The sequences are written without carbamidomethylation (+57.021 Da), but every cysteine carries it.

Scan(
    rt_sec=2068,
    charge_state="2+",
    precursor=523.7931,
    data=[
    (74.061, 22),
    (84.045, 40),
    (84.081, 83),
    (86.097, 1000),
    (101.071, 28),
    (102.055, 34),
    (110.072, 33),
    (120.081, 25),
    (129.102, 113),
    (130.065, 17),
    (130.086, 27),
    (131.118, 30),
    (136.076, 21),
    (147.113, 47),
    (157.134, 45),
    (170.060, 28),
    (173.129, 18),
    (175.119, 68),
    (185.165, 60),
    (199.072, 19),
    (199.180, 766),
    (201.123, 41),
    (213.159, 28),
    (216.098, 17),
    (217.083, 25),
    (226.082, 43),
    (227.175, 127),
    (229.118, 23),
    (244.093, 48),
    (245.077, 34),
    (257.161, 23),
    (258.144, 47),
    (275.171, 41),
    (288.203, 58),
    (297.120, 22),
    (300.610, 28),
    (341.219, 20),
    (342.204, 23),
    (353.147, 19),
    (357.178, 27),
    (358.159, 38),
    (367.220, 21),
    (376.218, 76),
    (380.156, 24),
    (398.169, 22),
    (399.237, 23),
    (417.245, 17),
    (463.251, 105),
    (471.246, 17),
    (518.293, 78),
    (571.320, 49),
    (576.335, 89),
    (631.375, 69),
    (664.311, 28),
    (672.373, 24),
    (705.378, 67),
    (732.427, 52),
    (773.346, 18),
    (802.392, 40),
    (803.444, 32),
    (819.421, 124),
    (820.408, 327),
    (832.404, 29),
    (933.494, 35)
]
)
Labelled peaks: y1 (147.113) | y2 (275.171) | y3 (376.218) | y4 (463.251) | y5 (576.335) | y6 (705.378) | y7 (820.408) | y8 (933.494) | b2 (227.175) | b3 (342.204) | b4 (471.246) | y1-H2O (129.102) | y1-NH3 (130.086) | y2-H2O (257.161) | y2-NH3 (258.144) | y7-H2O (802.392) | a2 (199.180) | int LS-CO (173.129) | int LS (201.123) | int N[+0.9840]E-CO (217.083) | int IN[+0.9840] (229.118) | int N[+0.9840]E (245.077) | int IN[+0.9840]E (358.159) | imm. T (74.061) | imm. E-H2O (84.045) | imm. K-NH3 (84.081) | imm. L/I (86.097) | imm. Q (101.071) | imm. E (102.055)
Best hit: LIN[+0.9840]ELSTQK
Confidence in the match: near certain, 98%
Mods: deamidation on N3 | Cleavages seen: 8 of 8 | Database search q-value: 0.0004 | Protein's organism: Mus musculus | Residues the ladder does not order: none

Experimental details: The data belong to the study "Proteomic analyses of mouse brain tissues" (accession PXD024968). The sample was taken from Mus musculus. Proteolysis: trypsin. Tandem mass spectra were obtained on Q Exactive HF by means of HCD fragmentation.